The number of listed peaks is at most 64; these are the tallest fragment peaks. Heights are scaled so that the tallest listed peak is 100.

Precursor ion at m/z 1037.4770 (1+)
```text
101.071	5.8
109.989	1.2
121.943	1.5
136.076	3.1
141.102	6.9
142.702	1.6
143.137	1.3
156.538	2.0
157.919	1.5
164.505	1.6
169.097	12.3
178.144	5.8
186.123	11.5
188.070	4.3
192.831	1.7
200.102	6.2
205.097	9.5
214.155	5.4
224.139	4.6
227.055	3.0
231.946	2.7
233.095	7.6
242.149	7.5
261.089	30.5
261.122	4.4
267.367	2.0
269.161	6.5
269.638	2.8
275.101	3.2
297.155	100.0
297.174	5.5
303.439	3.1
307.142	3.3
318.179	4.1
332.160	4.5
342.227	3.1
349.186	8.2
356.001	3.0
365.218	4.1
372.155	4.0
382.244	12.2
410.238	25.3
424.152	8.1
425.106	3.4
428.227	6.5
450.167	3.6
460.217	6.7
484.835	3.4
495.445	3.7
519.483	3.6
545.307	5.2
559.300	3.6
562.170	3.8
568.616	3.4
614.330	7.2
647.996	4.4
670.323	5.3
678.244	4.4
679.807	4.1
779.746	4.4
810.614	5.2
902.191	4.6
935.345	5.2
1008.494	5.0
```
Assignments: y1 at 205.097, y2 at 318.179, y5 at 614.330, b2 at 261.089, b3 at 424.152, y3-H2O at 428.227, a2 at 233.095, Q immonium at 101.071, Y immonium at 136.076
Best hit: MEYPAQLW
Posterior probability: 98%
Modified residues: none; Theoretical neutral mass: 1036.4688 Da; Precursor mass error: +0.9 ppm; Explained intensity: 19%; Backbone bonds with an ion: 4 of 7; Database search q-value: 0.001; Protein: AP-5 complex subunit beta-1 (AP5B1, Q2VPB7); Organism: Homo sapiens; Precursor neutral mass: 1036.470 Da

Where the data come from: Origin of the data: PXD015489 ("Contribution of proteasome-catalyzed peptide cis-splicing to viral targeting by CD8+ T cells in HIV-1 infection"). The material is from Homo sapiens. The sample: strain: C8166; material: T cell line cells; treatment: HIV-1 IIIB infection; extract: HLA class I-bound peptides (W6/32 immunoprecipitation). Which protease was used? None; the peptides were measured undigested. Acquisition instrument: Orbitrap Fusion Lumos.